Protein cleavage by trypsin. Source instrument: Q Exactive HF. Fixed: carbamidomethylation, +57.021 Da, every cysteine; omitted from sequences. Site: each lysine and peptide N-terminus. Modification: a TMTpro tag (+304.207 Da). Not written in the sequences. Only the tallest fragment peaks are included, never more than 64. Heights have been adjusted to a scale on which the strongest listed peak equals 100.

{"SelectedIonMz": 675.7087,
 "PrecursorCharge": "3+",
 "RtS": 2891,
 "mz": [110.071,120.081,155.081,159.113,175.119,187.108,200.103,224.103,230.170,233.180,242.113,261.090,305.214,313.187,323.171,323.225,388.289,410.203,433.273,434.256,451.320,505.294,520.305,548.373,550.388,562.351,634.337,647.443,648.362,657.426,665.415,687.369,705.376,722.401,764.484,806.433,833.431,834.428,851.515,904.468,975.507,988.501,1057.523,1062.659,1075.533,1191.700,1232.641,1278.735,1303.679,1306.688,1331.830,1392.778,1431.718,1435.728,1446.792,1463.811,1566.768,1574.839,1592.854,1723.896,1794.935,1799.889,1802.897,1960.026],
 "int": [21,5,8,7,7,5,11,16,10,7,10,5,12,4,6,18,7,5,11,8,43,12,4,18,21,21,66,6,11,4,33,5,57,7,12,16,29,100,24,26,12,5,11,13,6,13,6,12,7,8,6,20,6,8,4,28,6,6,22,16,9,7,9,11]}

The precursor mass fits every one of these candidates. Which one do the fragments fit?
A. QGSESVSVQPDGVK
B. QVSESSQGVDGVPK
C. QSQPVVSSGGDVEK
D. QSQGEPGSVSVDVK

Candidate D. How many b and y ions does each candidate match? 5 for A, 5 for B, 5 for C and 13 for D.

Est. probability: 0.99
Marked peaks: {"155.081": "internal PG", "159.113": "internal SV-CO", "187.108": "internal SV", "224.103": "internal PGS-H2O", "242.113": "internal PGS", "305.214": "intact tag", "433.273": "b1", "451.320": "y1", "520.305": "b2", "550.388": "y2", "648.362": "b3", "665.415": "y3", "687.369": "b4-H2O", "764.484": "y4", "806.433": "a5", "834.428": "b5", "851.515": "y5", "988.501": "b7", "1057.523": "b8-H2O", "1075.533": "b8", "1191.700": "y9", "1574.839": "y13-H2O", "1592.854": "y13"}